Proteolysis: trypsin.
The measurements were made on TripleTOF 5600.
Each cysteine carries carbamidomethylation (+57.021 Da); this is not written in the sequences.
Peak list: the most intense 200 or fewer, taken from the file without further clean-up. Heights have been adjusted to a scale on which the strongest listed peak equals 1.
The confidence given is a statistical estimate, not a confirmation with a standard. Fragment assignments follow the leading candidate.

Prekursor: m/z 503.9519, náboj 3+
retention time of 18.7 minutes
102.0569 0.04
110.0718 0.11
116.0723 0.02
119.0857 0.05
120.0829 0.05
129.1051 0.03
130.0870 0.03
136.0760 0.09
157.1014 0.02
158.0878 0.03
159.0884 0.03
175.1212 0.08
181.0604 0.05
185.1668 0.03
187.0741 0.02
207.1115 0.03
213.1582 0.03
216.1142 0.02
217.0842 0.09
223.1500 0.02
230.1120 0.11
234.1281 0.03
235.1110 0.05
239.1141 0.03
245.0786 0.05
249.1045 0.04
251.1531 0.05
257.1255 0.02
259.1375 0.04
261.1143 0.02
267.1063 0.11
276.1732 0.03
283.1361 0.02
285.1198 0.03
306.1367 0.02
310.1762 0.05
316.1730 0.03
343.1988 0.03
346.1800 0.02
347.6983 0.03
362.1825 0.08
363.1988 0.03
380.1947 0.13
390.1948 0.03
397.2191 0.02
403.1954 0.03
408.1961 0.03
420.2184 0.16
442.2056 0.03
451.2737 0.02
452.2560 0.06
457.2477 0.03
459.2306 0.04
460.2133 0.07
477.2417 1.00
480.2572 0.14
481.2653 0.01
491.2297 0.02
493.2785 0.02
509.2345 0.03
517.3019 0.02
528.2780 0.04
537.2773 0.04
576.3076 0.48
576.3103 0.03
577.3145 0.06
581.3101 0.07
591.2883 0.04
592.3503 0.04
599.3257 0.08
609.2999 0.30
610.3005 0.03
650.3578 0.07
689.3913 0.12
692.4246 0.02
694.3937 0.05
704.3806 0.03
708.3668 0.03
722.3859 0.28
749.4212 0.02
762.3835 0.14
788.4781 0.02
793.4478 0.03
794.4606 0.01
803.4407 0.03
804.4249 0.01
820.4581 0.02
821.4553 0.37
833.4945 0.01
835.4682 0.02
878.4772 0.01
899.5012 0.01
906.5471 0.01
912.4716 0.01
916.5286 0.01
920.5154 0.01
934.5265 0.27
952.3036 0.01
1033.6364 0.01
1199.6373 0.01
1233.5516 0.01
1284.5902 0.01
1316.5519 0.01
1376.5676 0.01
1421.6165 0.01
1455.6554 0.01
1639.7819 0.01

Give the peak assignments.
* 175.12 = y(1)
* 363.20 = y(3)
* 420.22 = y(4)
* 477.24 = y(5)
* 576.31 = y(6)
* 689.39 = y(7)
* 788.48 = y(8)
* 451.27 = y(9)++
* 230.11 = b(2)
* 343.20 = b(3)
* 480.26 = b(4)
* 609.30 = b(5)
* 722.39 = b(6)
* 821.46 = b(7)
* 934.53 = b(8)
* 517.30 = b(9)++
* 259.14 = y(2)-NH3
* 403.20 = y(4)-NH3
* 459.23 = y(5)-H2O
* 460.21 = y(5)-NH3
* 591.29 = b(5)-H2O
* 704.38 = b(6)-H2O
* 803.44 = b(7)-H2O
* 804.42 = b(7)-NH3
* 916.53 = b(8)-H2O
* 694.39 = a(6)
* 906.55 = a(8)
* 185.17 = int IV-CO
* 213.16 = int IV
* 362.18 = int IHE-H2O
* 380.19 = int IHE
* 493.28 = int IHEI
* 110.07 = Imm-H
* 481.27 = b(4) M+1
* 610.30 = b(5) M+1

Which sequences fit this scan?
TQIHEIVLVGGSTR
Match confidence: 0.99
Alternative assignments: none close

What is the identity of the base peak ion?
That peak, m/z 477.2417, is y(5): the last 5 residues (GGSTR), charge 1+.

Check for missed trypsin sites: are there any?
No missed sites.

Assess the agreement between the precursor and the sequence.
m/z (calc) = 503.9510; error = +1.8 ppm.